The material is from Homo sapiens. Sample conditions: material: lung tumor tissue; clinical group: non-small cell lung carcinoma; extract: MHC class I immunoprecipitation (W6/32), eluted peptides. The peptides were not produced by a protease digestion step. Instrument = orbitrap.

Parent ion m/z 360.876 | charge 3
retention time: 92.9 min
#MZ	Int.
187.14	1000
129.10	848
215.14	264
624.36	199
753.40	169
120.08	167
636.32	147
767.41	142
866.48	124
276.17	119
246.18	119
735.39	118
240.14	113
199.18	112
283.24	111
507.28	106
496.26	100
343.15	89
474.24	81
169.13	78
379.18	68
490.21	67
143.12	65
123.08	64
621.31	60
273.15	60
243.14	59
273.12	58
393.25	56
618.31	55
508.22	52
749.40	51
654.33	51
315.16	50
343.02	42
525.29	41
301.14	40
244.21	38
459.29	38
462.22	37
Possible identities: {"TILEKCFKV": 0.99}
PTMs: none | Elemental formula: C50H85N11O13S | Monoisotopic mass: 1079.6049 Da | Share of listed intensity explained: 53% | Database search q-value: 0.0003 | Species: Homo sapiens | Observed mass: 1079.606 Da | Order not shown by the fragments: T1-I2, K8-V9
Assignments:
m/z 120.08: F immonium
m/z 187.14: a2
m/z 215.14: b2
m/z 243.14: internal LE
m/z 246.18: y2
m/z 276.17: internal FK
m/z 379.18: internal KCF
m/z 393.25: y3
m/z 474.24: internal LEKC
m/z 496.26: y4
m/z 507.28: internal KCFK
m/z 508.22: internal EKCF
m/z 624.36: y5
m/z 735.39: y6-H2O
m/z 753.40: y6
m/z 866.48: y7